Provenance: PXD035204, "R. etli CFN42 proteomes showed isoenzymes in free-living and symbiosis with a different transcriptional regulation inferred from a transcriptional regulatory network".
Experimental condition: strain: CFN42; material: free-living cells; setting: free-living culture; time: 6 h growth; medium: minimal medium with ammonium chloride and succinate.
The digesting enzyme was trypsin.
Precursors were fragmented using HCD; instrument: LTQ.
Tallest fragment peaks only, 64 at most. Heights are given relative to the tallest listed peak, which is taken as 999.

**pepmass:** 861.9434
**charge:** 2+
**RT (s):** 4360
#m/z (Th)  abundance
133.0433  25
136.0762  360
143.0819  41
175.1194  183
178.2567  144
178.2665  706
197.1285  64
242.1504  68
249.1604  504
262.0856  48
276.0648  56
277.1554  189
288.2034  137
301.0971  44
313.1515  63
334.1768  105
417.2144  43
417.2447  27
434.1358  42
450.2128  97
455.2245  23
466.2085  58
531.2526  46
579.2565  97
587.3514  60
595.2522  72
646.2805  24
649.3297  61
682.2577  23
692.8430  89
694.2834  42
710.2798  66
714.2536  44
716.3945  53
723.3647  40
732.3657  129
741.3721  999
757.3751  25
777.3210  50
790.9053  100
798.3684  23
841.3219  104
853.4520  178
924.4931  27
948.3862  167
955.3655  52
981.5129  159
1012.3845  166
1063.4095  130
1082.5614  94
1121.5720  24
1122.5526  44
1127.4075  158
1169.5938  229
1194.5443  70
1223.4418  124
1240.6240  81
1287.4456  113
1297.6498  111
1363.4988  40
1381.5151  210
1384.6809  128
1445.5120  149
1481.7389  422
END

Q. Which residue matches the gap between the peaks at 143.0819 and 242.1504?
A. The spacing comes out at 99.0685. That corresponds to valine (V), residue mass 99.0684.

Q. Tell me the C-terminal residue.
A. R, arginine.

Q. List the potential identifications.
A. AAVPSGASTGAHEAVELR
ID confidence: 0.99

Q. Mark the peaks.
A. y15^2+ at 741.37, y15 at 1481.74, y11 at 1169.59, y1 at 175.12, y7 at 853.45, y9 at 981.51, y2 at 288.20, y15-H2O^2+ at 732.37, y14 at 1384.68, y13 at 1297.65, y16^2+ at 790.91, y10 at 1082.56, y14^2+ at 692.84, y12 at 1240.62, b3 at 242.15, int VP at 197.13, int PSGA at 313.15, y13^2+ at 649.33, y5 at 587.35, y6 at 716.39, b2 at 143.08, y3 at 417.24, y8 at 924.49
Another precursor seems to contribute: YLGTC[Carbamidomethyl]DGNMDEGSM[Oxidation]R (2+), giving b2 at 277.16, b3 at 334.18, y4 at 466.21, b5 at 595.25, b6 at 710.28, y7 at 841.32, y8 at 955.37, b9 at 1012.38, b10 at 1127.41, y11 at 1287.45, y13 at 1445.51